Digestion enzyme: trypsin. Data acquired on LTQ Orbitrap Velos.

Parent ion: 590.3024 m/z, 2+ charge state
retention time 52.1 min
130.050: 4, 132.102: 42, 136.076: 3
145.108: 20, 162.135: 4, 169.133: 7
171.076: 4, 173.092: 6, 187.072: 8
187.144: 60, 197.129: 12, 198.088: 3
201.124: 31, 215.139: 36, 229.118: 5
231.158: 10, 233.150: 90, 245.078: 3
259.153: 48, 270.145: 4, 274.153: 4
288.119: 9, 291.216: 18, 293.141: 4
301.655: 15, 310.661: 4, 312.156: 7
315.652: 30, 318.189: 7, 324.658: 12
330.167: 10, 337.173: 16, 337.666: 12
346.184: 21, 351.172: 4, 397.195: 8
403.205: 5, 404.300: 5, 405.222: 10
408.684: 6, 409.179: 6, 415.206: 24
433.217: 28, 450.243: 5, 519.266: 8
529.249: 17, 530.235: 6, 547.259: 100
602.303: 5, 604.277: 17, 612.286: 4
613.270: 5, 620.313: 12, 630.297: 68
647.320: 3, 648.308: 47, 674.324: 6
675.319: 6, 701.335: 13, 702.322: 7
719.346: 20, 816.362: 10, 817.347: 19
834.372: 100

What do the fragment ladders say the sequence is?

Precursor m/z = 590.3024, charge = 2+, neutral mass = 1178.590 Da.

b series (read from the N-terminus; start 1.007, a proton):
b1 259.153: +258.146 = N with the terminal +144.10
b2 346.184: +87.031 = S
b3 433.217: +87.033 = S
b4 547.259: +114.042 = N
b5 648.308: +101.049 = T
b6 719.346: +71.038 = A
b7 834.372: +115.026 = D
Last b ion to whole peptide (MH+, less water): 327.21 = an unassigned stretch

Partial sequence: (+144.10)-NSSNTAD{327.21}.

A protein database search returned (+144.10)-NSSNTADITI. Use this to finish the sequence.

- ITI: calculated 327.216, observed 327.21
Peptide mass: 1178.590 Da (calculated).

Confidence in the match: 99%
Assignments: y1 at 132.102; y2 at 233.150; b1 at 259.153; b2 at 346.184; b3 at 433.217; b4 at 547.259; b5 at 648.308; b6 at 719.346; b7 at 834.372; y2-H2O at 215.139; b3-H2O at 415.206; b4-H2O at 529.249; b4-NH3 at 530.235; b5-H2O at 630.297; b6-H2O at 701.335; b6-NH3 at 702.322; b7-H2O at 816.362; b7-NH3 at 817.347; a1 at 231.158; a2 at 318.189; a3 at 405.222; a4 at 519.266; a5 at 620.313; internal TA at 173.092; internal AD at 187.072; internal DI-CO at 201.124; internal DI at 229.118; internal TAD at 288.119; internal DIT-H2O at 312.156; internal DIT at 330.167; tag ion at 145.108